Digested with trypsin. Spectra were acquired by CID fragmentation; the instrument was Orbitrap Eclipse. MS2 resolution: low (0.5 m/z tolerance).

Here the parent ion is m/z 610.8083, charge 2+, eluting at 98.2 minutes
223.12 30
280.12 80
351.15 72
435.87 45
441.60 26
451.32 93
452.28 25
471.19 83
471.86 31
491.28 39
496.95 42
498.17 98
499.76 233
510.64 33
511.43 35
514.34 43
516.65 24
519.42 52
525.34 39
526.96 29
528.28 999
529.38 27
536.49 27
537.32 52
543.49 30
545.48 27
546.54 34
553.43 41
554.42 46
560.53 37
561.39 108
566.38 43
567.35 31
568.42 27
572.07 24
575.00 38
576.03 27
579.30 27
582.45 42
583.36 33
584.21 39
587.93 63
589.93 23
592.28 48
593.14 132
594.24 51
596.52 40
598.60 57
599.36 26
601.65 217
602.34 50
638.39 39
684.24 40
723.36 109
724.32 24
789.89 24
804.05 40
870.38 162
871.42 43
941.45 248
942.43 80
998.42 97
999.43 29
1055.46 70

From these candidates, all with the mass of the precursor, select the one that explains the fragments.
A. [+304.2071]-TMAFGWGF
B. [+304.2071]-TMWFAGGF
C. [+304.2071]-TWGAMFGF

Candidate B. Matched fragment ions of the b and y series: 5 for A, 11 for B and 5 for C.

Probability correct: 99%
Interpreted peaks: b5 (941.45), parent-H2O++ (601.65), b4 (870.38), b3 (723.36), y5 (498.17), b6 (998.42), y3 (280.12), b5 13C (942.43), y4 (351.15), b7 (1055.46), b2 (537.32), b4 13C (871.42), y6 (684.24), y2 (223.12), b6 13C (999.43), b3 13C (724.32)